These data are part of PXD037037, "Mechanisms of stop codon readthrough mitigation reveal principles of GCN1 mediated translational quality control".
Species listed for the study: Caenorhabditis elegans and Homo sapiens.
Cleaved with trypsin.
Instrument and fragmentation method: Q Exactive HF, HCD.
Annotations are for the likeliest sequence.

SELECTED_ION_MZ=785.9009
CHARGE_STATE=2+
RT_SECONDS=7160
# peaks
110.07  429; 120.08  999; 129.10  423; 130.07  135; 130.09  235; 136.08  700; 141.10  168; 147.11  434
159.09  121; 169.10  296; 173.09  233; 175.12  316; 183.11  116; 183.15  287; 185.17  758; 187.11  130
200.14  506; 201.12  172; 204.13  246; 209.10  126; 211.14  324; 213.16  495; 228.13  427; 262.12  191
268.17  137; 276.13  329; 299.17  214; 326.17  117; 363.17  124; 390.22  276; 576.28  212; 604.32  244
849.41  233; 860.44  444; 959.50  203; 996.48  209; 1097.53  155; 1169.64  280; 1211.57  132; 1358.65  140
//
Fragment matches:
147.11: y1 +K
204.13: y2 +G
390.22: y3 +W
576.28: y5 +GE
849.41: y7 +SK[+58.0055]
996.48: y8 +F
1097.53: y9 +T
1211.57: y10 +N
1358.65: y11 +F
213.16: b2 +LV
129.10: y1-H2O
130.09: y1-NH3
187.11: y2-NH3
185.17: a2
262.12: internal FN
363.17: internal FNT
120.08: imm(F)
159.09: imm(W)
Sequence: LVFNTFSK[+58.0055]GEWGK
Confidence: moderate
Neutral mass: 1569.787 Da